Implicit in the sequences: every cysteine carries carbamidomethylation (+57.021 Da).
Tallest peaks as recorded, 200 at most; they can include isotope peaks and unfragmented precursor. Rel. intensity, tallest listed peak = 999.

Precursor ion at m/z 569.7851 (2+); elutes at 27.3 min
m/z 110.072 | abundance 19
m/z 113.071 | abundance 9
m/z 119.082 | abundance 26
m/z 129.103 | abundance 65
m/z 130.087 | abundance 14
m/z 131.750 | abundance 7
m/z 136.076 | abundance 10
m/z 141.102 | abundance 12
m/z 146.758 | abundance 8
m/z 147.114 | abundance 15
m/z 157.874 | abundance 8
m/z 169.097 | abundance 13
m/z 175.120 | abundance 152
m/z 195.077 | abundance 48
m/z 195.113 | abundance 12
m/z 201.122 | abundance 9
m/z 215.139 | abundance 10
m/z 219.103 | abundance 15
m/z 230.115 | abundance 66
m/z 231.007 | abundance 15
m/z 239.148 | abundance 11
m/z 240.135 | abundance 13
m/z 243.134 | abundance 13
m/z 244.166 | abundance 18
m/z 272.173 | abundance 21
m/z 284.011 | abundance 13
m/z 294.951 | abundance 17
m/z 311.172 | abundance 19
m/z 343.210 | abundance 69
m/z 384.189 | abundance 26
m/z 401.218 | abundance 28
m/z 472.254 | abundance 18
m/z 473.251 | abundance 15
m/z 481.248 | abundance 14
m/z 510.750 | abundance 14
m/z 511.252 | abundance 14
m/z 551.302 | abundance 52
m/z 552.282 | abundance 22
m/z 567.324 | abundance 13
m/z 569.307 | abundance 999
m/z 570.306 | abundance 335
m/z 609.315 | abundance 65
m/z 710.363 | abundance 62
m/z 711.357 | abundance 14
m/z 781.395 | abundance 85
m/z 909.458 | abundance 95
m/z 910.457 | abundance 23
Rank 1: TQQATHEAPR (confidence 0.99)
Chemical formula: C46H75N17O17
Calculated monoisotopic mass: 1137.5527 Da
Precursor error: +2.6 ppm
Explained intensity: 28%
Cleavages seen: 8 of 9
Order not shown by the fragments: T1-Q2
What each peak is: 110.072 [imm(H)], 141.102 [internal AP-28], 169.097 [internal AP], 175.120 [y_1], 230.115 [b_2], 272.173 [y_2], 343.210 [y_3], 472.254 [y_4], 510.750 [y_9-17(2+)], 511.252 [y_9-17(2+) 13C], 609.315 [y_5], 710.363 [y_6], 781.395 [y_7], 909.458 [y_8], 910.457 [y_8 13C]

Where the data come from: The sample was sourced from Homo sapiens. Peptides were fragmented with HCD.